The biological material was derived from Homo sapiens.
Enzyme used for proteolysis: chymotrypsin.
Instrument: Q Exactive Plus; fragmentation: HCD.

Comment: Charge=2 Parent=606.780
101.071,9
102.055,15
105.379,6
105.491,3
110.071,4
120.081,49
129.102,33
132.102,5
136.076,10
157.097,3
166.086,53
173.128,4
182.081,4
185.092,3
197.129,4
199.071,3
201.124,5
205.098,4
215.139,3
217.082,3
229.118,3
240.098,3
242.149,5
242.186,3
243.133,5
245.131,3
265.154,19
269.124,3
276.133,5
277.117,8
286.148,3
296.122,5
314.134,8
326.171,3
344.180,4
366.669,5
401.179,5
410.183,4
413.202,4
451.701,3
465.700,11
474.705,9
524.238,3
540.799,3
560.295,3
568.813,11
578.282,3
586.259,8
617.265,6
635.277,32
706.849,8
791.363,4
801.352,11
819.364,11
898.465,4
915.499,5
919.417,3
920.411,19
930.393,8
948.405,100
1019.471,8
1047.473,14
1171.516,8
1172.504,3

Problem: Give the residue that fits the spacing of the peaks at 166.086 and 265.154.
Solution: For a gap of 99.068, the match is valine (V), with residue mass 99.068.

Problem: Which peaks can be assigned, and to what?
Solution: 948.41 -> b8; 166.09 -> y1; 120.08 -> imm. F; 635.28 -> b5; 920.41 -> a8; 265.15 -> y2; 102.06 -> a1; 1047.47 -> b9; 801.35 -> b7-H2O; 819.36 -> b7; 465.70 -> b8-H2O 2+; 136.08 -> imm. Y; 474.71 -> b8 2+; 1019.47 -> a9; 930.39 -> b8-H2O; 314.13 -> internal EPS; 617.27 -> b5-H2O; 201.12 -> internal EV-CO; 296.12 -> internal EPS-H2O; 366.67 -> b6 2+; 401.18 -> b7-H2O 2+; 410.18 -> b7 2+; 791.36 -> a7; 413.20 -> internal PSEV; 229.12 -> internal EV; 157.10 -> internal PS-CO; 578.28 -> y5; 217.08 -> internal SE; 286.15 -> b2; 185.09 -> internal PS; 524.24 -> b9 2+; 199.07 -> internal SE-H2O; 269.12 -> b2-NH3

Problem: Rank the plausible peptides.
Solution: ERYGEPSEVF
Confidence: very strong
Next best: n/a